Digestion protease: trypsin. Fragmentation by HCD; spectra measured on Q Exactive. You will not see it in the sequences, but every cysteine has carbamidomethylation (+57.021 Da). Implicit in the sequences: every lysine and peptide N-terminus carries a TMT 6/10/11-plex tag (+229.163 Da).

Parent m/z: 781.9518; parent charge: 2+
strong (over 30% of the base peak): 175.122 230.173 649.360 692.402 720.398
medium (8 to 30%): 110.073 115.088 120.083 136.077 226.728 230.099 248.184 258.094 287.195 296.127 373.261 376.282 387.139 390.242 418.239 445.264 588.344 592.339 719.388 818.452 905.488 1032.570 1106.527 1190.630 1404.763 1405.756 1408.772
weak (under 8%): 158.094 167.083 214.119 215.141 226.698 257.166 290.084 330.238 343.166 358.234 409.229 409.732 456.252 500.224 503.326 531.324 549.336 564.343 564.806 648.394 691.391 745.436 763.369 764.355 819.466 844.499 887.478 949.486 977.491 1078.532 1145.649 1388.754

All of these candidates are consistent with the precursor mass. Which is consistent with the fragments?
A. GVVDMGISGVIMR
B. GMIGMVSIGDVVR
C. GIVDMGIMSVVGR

The answer is GMIGMVSIGDVVR, option B.

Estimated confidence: 99%
Ions assigned: 175.122 y1; 373.261 y3; 745.436 y7; 844.499 y8; 1032.570 y10; 1145.649 y11; 287.195 b1; 418.239 b2; 531.324 b3; 588.344 b4; 719.388 b5; 818.452 b6; 905.488 b7; 1190.630 b10; 1388.754 b12; 158.094 y1-NH3; 257.166 y2-NH3; 887.478 b7-H2O; 390.242 a2; 503.326 a3; 691.391 a5; 230.173 whole tag; 819.466 b6 isotope